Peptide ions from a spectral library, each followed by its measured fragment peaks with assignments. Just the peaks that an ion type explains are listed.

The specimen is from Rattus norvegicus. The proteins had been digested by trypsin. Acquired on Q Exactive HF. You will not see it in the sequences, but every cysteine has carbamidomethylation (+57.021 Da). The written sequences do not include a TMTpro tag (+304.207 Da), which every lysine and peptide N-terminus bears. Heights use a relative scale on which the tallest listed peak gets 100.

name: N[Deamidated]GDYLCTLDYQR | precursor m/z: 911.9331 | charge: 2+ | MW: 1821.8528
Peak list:
136.08,5 Y immonium
175.12,14 y1
286.15,3 y2-NH3
305.21,5 tag ion
420.24,32 b1
466.24,51 y3
490.20,3 int. CTLD
581.27,4 y4
592.29,11 b3
694.35,3 y5
755.35,9 b4
795.40,4 y6
868.44,12 b5
903.43,3 prec-NH3^2+
955.43,5 y7
1028.47,5 b6
1068.52,5 y8
1129.52,3 b7
1231.58,38 y9
1357.63,11 b9
1403.63,80 y11
1822.86,100 prec
Confidence: 99%